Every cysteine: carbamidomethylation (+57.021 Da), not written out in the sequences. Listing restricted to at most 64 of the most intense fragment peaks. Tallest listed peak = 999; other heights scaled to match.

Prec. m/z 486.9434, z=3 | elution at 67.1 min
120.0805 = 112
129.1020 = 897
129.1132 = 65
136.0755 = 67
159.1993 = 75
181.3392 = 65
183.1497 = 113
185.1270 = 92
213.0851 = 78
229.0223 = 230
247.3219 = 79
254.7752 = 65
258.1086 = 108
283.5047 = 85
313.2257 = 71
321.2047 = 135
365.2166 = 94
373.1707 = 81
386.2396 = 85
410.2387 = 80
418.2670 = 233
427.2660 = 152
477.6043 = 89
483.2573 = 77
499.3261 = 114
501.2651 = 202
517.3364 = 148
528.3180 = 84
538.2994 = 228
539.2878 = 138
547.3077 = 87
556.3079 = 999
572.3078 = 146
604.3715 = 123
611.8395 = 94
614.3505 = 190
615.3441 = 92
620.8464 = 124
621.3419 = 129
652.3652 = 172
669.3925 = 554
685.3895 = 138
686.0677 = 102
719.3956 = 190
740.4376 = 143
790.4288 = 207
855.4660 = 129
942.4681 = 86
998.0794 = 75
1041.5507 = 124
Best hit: KGIQEIADSVKALS - 0.99
PTMs: none; Molecular formula: C63H111N17O22; Theoretical neutral mass: 1457.8090 Da; Intensity explained: 57%; Species: Homo sapiens; Neutral mass: 1457.808 Da; Order not fixed by the main ion series: K1-Q4, K11-A12, L13-S14
Interpreted peaks:
418.2670,y4+
517.3364,y5+
604.3715,y6+
719.3956,y7+
790.4288,y8+
427.2660,b4+
556.3079,b5+
669.3925,b6+
740.4376,b7+
855.4660,b8+
1041.5507,b10+
620.8464,b12++
499.3261,y5-H2O+
572.3078,y11-NH3++
410.2387,b4-NH3+
538.2994,b5-H2O+
539.2878,b5-NH3+
652.3652,b6-NH3+
611.8395,b12-H2O++
528.3180,a5+
185.1270,int IA
258.1086,int QE
313.2257,int KAL
373.1707,int ADSV
386.2396,int SVKA

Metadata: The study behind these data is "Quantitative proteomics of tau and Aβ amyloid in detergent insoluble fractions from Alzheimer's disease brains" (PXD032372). Species: Homo sapiens. Experimental condition: material: frontal cortex; clinical group: Alzheimer's disease. The digesting enzyme was Lys-N. Mass spectrometer: Orbitrap Eclipse. Fragmentation method: HCD.